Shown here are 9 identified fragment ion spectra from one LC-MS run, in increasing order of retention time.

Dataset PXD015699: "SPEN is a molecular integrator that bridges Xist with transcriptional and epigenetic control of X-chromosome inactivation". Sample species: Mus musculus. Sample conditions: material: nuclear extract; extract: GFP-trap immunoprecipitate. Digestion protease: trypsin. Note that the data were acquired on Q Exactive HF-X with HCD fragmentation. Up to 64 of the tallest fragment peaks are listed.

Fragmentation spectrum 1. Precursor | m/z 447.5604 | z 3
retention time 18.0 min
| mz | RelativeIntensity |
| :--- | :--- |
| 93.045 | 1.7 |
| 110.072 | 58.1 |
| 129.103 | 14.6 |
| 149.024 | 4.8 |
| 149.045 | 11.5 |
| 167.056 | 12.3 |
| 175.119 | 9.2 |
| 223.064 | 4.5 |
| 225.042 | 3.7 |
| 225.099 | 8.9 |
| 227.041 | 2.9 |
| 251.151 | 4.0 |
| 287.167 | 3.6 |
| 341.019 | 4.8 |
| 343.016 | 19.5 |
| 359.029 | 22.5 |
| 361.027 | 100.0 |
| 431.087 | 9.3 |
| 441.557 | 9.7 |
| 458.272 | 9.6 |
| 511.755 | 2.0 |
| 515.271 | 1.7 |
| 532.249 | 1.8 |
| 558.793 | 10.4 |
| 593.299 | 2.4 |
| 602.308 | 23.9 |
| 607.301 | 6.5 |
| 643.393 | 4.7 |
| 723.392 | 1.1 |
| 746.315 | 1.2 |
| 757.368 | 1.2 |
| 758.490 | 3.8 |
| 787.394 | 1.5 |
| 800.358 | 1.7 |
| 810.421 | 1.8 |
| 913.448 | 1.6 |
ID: HSSVLERDNQR
Estimated confidence: 99%
Not ruled out: none found
Mods: none | Theoretical neutral mass: 1339.6593 Da | Intensity explained: 33% | Order taken from the database: V4-R7, D8-Q10
Labelled peaks: Imm-H = 110.07; y1 = 175.12; b2 = 225.10; parent-H2O+++ = 441.56; y8++ = 515.27; y4 = 532.25; y9++ = 558.79; y10-H2O++ = 593.30; y10++ = 602.31; y7-NH3 = 913.45

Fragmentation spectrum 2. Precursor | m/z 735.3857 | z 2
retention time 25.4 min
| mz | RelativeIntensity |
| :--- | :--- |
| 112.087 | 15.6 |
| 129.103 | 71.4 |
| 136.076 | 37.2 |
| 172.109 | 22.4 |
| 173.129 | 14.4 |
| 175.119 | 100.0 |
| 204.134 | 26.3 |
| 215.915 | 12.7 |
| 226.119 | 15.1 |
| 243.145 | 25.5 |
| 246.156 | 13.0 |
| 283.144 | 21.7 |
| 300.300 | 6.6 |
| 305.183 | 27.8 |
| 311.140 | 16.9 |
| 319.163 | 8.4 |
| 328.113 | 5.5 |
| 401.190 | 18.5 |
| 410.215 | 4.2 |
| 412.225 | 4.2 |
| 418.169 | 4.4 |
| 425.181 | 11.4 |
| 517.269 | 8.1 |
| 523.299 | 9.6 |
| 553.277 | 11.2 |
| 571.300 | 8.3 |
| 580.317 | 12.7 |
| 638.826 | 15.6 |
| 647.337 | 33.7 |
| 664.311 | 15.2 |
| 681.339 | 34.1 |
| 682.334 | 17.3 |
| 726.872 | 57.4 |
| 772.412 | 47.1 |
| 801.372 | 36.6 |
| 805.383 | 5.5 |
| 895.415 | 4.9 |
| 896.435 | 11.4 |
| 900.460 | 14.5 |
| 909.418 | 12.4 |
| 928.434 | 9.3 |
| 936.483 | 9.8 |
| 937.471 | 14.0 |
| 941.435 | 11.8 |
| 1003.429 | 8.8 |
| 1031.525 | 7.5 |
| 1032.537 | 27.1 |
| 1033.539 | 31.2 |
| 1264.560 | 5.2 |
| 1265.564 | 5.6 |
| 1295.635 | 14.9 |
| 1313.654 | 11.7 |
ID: YFNKQPYPTRR
Estimated confidence: 99%
Not ruled out: none found
Mods: none | Theoretical neutral mass: 1468.7575 Da | Intensity explained: 47% | Order taken from the database: Y1-F2, P6-Y7, P8-R10
Labelled peaks: Imm-R-NH3 = 112.09; Imm-Y = 136.08; y1 = 175.12; int. QP = 226.12; int. NK = 243.15; a2 = 283.14; b2 = 311.14; b3 = 425.18; y8++ = 523.30; b4 = 553.28; y9++ = 580.32; b5-NH3 = 664.31; b5 = 681.34; parent-NH3++ = 726.87; y6-NH3 = 772.41; y7-NH3 = 900.46; b7 = 941.44; b10 = 1295.64

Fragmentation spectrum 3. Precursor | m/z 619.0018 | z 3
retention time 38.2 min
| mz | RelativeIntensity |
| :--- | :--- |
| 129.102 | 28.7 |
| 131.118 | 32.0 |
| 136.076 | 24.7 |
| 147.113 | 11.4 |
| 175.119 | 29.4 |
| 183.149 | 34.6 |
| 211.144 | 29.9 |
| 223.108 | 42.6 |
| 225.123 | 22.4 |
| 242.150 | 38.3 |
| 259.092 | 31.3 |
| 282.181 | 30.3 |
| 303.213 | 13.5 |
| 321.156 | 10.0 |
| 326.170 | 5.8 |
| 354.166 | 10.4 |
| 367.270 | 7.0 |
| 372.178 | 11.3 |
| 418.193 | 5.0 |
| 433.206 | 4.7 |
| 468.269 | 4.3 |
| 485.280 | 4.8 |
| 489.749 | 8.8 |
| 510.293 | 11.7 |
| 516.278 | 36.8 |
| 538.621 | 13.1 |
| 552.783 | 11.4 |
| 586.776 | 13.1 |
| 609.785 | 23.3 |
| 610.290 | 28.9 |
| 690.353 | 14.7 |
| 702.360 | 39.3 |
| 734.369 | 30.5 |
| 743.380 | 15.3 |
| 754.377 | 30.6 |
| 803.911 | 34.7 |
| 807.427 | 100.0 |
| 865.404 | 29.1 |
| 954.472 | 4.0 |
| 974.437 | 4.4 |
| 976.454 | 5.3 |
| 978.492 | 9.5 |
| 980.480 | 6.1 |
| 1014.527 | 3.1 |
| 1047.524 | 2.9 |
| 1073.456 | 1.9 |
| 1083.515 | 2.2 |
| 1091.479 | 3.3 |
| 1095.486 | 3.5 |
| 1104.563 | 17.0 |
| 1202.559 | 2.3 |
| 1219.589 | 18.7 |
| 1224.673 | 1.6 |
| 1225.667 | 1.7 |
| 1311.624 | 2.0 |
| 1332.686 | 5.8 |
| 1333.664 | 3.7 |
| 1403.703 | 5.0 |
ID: IQPLAIDGGSKDEIDRK
Estimated confidence: 99%
Not ruled out: none found
Mods: none | Theoretical neutral mass: 1853.9847 Da | Intensity explained: 41% | Order taken from the database: I1-Q2, P3-L4, G8-D15
Labelled peaks: y1-H2O = 129.10; y1 = 147.11; b2-NH3 = 225.12; b2 = 242.15; int. PLA = 282.18; y2 = 303.21; int. PLAID = 510.29; y15+++ = 538.62; y10++ = 552.78; y11++ = 610.29; y13++ = 702.36; y15++ = 807.43; y10 = 1104.56; y11-NH3 = 1202.56; y11 = 1219.59; y12 = 1332.69; y13 = 1403.70

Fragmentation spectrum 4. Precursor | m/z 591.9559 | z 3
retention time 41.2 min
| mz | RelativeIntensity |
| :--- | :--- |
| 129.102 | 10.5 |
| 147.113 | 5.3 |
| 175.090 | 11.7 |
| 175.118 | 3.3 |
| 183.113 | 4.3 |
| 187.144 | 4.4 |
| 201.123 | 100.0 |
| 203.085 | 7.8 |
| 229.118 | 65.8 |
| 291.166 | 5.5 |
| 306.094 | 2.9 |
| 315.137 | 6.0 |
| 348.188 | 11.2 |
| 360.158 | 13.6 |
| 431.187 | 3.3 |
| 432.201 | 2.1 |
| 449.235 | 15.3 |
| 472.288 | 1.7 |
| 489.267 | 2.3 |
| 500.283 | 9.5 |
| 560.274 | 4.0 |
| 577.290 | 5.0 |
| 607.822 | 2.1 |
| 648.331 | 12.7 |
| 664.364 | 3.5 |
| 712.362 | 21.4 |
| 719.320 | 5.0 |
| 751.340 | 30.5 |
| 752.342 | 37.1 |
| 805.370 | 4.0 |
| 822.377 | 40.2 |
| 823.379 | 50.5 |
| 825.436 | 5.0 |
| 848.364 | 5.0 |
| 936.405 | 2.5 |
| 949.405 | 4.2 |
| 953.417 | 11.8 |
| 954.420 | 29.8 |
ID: RTLEPDLTEDDVENK
Estimated confidence: 90%
Not ruled out: none found
Mods: none | Theoretical neutral mass: 1772.8428 Da | Intensity explained: 16% | Order taken from the database: R1-E4, P5-D6, V12-N14
Labelled peaks: y1-H2O = 129.10; y1 = 147.11; y6++ = 360.16; a4 = 472.29; y4 = 489.27; b4 = 500.28; b6 = 712.36; y6 = 719.32; b14-H2O++ = 805.37; b7 = 825.44; y7 = 848.36; y8 = 949.41

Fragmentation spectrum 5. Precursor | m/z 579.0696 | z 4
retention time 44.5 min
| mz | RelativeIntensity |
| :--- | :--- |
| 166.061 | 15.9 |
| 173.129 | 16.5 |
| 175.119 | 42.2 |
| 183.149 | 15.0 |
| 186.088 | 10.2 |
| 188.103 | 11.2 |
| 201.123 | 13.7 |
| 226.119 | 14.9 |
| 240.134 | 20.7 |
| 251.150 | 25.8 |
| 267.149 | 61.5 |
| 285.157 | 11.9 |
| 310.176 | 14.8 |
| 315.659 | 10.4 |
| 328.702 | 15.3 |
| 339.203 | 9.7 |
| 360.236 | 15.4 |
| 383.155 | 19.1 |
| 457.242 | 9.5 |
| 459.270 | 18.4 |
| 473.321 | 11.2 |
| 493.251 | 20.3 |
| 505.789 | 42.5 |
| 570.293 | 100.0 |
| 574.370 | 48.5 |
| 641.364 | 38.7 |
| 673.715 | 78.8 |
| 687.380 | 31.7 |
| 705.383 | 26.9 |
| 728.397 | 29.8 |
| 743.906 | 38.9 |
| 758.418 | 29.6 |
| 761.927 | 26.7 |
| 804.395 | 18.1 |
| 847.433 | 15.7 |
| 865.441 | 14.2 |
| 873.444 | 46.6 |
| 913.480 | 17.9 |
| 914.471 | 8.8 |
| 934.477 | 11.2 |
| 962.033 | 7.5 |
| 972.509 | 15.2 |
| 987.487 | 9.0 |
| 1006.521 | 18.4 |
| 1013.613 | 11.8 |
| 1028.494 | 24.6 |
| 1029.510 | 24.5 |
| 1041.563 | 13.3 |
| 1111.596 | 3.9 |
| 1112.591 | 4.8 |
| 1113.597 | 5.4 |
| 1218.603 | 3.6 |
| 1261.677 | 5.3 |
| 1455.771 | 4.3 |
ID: FFPPLQKPESEPDKVTIGKR
Estimated confidence: 90%
Not ruled out: none found
Mods: none | Theoretical neutral mass: 2312.2529 Da | Intensity explained: 29% | Order taken from the database: P4-K7, P8-E11, P12-V15, G18-K19
Labelled peaks: y1 = 175.12; a2 = 267.15; int. PLQ = 339.20; y3 = 360.24; y4 = 473.32; y5 = 574.37; y17+++ = 641.36; y18+++ = 673.72; y13++ = 728.40; y9 = 1013.61

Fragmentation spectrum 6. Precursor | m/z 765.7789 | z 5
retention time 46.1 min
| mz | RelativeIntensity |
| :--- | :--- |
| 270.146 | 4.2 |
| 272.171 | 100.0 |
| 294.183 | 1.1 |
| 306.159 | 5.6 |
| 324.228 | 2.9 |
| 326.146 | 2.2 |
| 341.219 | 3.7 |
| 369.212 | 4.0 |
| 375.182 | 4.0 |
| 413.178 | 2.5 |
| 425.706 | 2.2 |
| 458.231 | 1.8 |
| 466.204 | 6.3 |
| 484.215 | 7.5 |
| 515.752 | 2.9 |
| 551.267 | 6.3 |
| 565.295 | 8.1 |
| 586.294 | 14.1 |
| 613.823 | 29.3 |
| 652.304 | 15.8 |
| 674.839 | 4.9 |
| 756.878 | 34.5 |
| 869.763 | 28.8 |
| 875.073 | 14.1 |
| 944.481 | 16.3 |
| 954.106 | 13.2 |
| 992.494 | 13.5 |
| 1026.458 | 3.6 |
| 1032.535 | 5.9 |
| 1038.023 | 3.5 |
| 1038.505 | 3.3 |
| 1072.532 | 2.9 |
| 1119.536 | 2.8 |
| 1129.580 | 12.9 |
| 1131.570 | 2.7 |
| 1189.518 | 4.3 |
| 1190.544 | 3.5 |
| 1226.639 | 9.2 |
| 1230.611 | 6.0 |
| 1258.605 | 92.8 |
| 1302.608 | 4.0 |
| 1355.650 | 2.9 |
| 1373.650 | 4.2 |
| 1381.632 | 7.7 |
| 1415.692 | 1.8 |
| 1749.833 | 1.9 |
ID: STHSAPAPTPTAVPEATRSPSFPACHPPPAGASSSVAASK
Estimated confidence: 90%
Not ruled out: none found
Mods: none | Theoretical neutral mass: 3823.8588 Da | Intensity explained: 32% | Order taken from the database: S1-H3, P6-A7, P10-A12, P14-H26, P29-K40
Labelled peaks: int. APT = 270.15; b3 = 326.15; int. PTAV = 369.21; b8++ = 375.18; b4 = 413.18; b9++ = 425.71; b5-H2O = 466.20; b5 = 484.22; b11-H2O++ = 515.75; b12-H2O++ = 551.27; y13++ = 565.30; y14++ = 613.82; b7 = 652.30; y27+++ = 869.76; y31+++ = 992.49; y12 = 1032.54; b12 = 1119.54; y13 = 1129.58; y14 = 1226.64

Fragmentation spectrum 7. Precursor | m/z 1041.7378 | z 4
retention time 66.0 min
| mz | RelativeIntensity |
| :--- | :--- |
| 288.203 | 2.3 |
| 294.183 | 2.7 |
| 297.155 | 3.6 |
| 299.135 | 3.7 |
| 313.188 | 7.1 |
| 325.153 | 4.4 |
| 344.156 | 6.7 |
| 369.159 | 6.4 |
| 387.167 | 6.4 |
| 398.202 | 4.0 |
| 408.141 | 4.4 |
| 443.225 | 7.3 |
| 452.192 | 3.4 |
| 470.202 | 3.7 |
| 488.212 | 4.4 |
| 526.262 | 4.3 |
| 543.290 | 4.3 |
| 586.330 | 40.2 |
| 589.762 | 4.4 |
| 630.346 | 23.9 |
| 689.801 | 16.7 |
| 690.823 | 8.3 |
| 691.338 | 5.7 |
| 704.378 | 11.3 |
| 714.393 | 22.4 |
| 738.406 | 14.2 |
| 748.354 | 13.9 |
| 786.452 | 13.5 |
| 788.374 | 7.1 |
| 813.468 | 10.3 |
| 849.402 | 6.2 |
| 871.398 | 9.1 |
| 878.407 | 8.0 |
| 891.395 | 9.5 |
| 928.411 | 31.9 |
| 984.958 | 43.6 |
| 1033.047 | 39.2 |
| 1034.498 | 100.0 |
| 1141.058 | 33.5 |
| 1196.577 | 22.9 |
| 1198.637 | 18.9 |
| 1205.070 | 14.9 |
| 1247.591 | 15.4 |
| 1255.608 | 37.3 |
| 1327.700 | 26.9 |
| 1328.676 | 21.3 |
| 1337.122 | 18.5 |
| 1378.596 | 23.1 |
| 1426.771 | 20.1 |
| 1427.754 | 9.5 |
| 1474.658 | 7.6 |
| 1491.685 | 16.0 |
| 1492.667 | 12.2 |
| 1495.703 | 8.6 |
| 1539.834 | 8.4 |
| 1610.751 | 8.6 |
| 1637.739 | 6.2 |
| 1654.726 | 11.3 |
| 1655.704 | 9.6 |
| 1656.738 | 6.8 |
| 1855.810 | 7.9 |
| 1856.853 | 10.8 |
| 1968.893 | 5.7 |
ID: EAWTNKGPSYEDLYTQNVVINMDDQDDVHRPSLEGK
Estimated confidence: 90%
Not ruled out: none found
Mods: none | Theoretical neutral mass: 4162.9178 Da | Intensity explained: 59% | Order taken from the database: E1-W3, N5-D12, N17-V18, D24-H29, P31-K36
Labelled peaks: int. NVV = 313.19; int. TQN = 344.16; b3-H2O = 369.16; b3 = 387.17; int. YED = 408.14; int. TQNV = 443.23; b4-H2O = 470.20; b4 = 488.21; y6 = 630.35; b12++ = 689.80; y13++ = 748.35; y7 = 786.45; y15++ = 871.40; b15++ = 878.41; y16++ = 928.41; y17++ = 984.96; y18++ = 1034.50; y20++ = 1141.06; y21-NH3++ = 1196.58; y21++ = 1205.07; y22++ = 1255.61; y23++ = 1337.12; b12 = 1378.60; b13-NH3 = 1474.66; b13 = 1491.69; y13 = 1495.70; y14 = 1610.75; b14-NH3 = 1637.74; b14 = 1654.73; y16 = 1855.81; y17 = 1968.89

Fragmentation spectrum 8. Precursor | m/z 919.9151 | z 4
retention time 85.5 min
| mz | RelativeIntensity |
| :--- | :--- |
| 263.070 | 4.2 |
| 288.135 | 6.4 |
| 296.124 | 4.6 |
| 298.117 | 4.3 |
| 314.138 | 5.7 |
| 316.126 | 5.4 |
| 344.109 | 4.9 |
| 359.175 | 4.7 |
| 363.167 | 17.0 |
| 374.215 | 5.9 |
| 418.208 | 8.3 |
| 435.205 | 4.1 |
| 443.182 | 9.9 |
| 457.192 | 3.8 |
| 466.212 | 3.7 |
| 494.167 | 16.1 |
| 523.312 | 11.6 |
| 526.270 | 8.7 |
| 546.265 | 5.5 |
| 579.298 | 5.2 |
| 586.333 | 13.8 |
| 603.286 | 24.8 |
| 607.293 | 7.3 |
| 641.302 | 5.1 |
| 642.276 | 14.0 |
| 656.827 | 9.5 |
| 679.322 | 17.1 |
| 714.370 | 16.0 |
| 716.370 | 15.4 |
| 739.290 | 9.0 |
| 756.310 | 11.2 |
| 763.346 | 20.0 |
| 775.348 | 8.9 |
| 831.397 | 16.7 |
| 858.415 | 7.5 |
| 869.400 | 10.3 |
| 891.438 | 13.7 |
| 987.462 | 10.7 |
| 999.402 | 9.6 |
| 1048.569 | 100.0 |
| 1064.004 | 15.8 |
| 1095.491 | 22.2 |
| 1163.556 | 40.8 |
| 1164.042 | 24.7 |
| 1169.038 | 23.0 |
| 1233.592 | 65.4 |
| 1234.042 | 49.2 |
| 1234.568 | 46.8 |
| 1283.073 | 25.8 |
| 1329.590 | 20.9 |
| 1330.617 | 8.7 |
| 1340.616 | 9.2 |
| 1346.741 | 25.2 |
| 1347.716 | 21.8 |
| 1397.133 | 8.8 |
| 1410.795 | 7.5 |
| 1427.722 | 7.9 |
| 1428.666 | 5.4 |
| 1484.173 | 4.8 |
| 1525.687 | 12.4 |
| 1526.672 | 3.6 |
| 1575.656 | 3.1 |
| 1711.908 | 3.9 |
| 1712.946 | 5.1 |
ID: ENPSEEAQNLVEFTDEEGYGRYLDLHDCYLK
Estimated confidence: 90%
Not ruled out: none found
Mods: none | Theoretical neutral mass: 3675.6311 Da | Intensity explained: 16% | Order taken from the database: E1-N9, V11-E12, T14-D15, G18-D24, L25-H26, C28-K31
Labelled peaks: y4 = 526.27; y5 = 641.30; b7-H2O = 739.29; y14++ = 858.42; y7 = 891.44; y16++ = 987.46; b9 = 999.40; y18++ = 1095.49; y19++ = 1169.04; y21++ = 1283.07; y22-H2O++ = 1330.62; b12 = 1340.62

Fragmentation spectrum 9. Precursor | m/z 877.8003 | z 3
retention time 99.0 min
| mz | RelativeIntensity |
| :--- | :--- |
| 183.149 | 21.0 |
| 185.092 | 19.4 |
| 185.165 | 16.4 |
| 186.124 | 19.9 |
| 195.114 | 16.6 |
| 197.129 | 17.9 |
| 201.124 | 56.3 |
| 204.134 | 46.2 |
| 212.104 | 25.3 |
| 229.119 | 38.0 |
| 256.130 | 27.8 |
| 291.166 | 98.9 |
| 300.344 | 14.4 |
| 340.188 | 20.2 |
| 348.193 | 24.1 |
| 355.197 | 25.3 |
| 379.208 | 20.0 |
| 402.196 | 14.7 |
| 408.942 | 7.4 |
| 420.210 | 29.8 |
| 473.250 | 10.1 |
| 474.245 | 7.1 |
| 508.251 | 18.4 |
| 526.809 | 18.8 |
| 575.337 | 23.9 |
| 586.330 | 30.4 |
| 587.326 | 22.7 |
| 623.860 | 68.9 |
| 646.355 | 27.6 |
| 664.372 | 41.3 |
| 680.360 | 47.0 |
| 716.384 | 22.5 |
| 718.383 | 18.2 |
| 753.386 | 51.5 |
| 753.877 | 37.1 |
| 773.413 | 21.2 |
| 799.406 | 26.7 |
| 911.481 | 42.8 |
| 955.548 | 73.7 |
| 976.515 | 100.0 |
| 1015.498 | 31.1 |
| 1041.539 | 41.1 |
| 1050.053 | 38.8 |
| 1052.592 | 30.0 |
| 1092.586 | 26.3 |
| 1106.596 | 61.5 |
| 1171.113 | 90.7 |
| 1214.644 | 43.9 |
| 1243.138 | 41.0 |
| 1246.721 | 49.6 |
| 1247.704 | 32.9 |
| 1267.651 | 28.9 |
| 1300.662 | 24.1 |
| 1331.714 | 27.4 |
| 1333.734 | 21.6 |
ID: DLERGVEICIATPGRLIDFLESGK
Estimated confidence: 90%
Not ruled out: none found
Mods: none | Theoretical neutral mass: 2630.3738 Da | Intensity explained: 50% | Order taken from the database: D1-L2, E3-E7, I8-C9, I10-T12, P13-D18
Labelled peaks: y2-H2O = 186.12; a2 = 201.12; y2 = 204.13; b2 = 229.12; int. TPG = 256.13; y3 = 291.17; y4-H2O = 402.20; y4 = 420.21; b9++ = 508.25; y6 = 680.36; b7 = 799.41; b18++ = 976.52; b9 = 1015.50; b19-NH3++ = 1041.54; b19++ = 1050.05; b20++ = 1106.60; b21++ = 1171.11; b22++ = 1214.64; b23++ = 1243.14; b12 = 1300.66; y12 = 1331.71